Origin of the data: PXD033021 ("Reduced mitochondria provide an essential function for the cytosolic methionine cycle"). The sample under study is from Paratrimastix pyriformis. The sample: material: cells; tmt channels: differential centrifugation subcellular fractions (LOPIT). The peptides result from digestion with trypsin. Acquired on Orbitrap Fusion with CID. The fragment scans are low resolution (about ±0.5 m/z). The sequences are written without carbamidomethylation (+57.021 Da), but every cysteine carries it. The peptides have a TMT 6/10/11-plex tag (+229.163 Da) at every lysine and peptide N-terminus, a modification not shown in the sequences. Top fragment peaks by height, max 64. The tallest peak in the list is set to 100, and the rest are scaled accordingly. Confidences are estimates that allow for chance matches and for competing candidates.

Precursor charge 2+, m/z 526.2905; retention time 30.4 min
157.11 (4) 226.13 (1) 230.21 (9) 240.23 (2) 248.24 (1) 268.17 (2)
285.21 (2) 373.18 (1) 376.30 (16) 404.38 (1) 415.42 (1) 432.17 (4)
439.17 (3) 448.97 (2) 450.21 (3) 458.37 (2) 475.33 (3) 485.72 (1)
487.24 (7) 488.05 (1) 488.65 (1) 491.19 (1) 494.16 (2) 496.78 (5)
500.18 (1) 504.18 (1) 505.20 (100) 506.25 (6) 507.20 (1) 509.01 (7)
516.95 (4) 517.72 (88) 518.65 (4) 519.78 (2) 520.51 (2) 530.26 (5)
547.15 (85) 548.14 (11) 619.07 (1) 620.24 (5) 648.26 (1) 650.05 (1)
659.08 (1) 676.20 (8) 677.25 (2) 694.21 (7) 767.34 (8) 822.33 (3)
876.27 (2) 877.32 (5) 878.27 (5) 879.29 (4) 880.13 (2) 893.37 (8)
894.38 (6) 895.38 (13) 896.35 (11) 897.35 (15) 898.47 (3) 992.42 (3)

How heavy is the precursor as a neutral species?
Mass (neutral) 1050.566 Da, computed as (m/z − 1.00728) × 2.

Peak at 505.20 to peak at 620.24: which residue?
Taking the difference yields 115.04, in agreement with aspartate (D), residue mass 115.03.

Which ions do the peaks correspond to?
505.20 = b2; 517.72 = prec-H2O^2; 547.15 = y5; 548.14 = y5 M+1; 676.20 = y6-H2O; 694.21 = y6; 487.24 = b2-H2O; 506.25 = b2 M+1; 877.32 = b6; 620.24 = b3; 432.17 = y4; 488.05 = b2-H2O M+1

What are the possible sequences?
#1 QFDGVTR: 0.95

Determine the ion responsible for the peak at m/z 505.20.
The ion observed at m/z 505.20 is b2. It represents the first 2 residues (QF), charge 1+.

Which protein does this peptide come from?
Coatomer subunit alpha (CopA) (PAPYR_4014, A0ABQ8UL54), residues 634 to 640.